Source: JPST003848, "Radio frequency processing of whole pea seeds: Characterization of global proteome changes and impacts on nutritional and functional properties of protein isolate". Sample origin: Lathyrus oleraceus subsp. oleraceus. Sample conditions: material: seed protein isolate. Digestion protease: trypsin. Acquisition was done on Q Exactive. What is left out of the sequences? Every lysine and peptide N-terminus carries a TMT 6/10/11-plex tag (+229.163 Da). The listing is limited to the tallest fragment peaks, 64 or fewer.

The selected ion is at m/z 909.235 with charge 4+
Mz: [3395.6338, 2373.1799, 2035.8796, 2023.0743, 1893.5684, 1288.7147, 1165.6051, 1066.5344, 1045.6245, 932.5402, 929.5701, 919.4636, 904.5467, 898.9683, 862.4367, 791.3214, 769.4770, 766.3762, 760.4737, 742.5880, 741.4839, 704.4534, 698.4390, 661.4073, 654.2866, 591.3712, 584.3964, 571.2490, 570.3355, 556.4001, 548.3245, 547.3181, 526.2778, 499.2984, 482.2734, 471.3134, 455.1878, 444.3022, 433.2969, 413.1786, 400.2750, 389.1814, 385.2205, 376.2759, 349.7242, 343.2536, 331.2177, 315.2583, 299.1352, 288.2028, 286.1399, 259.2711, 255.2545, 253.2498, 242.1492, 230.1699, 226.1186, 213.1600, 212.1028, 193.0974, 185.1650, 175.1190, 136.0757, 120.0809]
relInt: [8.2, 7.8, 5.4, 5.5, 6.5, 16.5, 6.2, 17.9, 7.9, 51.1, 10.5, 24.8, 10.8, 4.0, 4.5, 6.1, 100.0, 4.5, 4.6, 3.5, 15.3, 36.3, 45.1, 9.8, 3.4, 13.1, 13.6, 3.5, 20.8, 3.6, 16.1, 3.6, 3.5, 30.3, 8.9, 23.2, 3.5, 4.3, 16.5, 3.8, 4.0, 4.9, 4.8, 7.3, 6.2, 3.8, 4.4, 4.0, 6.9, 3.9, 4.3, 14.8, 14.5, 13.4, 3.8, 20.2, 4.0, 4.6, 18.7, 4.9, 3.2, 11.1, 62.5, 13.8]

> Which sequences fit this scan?
IGALNAYIAGDPNSNSAVLLVADVFGYEAPNLR
Match confidence: 0.99

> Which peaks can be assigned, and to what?
* 175.1190 = y1 +R
* 288.2028 = y2 +L
* 499.2984 = y4 +PN
* 570.3355 = y5 +A
* 862.4367 = y7 +YE
* 919.4636 = y8 +G
* 1066.5344 = y9 +F
* 1165.6051 = y10 +V
* 343.2536 = b1 +I
* 400.2750 = b2 +G
* 471.3134 = b3 +A
* 584.3964 = b4 +L
* 698.4390 = b5 +N
* 769.4770 = b6 +A
* 932.5402 = b7 +Y
* 1045.6245 = b8 +I
* 1288.7147 = b11 +AGD
* 385.2205 = y3-NH3
* 482.2734 = y4-NH3
* 315.2583 = a1
* 556.4001 = a4
* 741.4839 = a6
* 904.5467 = a7
* 185.1650 = int. VL-CO
* 212.1028 = int. PN
* 213.1600 = int. VL
* 242.1492 = int. GAL
* 286.1399 = int. VAD
* 299.1352 = int. PNS
* 413.1786 = int. PNSN
* 571.2490 = int. PNSNSA
* 120.0809 = immonium F
* 136.0757 = immonium Y
* 230.1699 = tag ion

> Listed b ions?
b1, b2, b3, b4, b5, b6, b7, b8 and b11.

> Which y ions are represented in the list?
y1, y2, y4, y5, y7, y8, y9 and y10.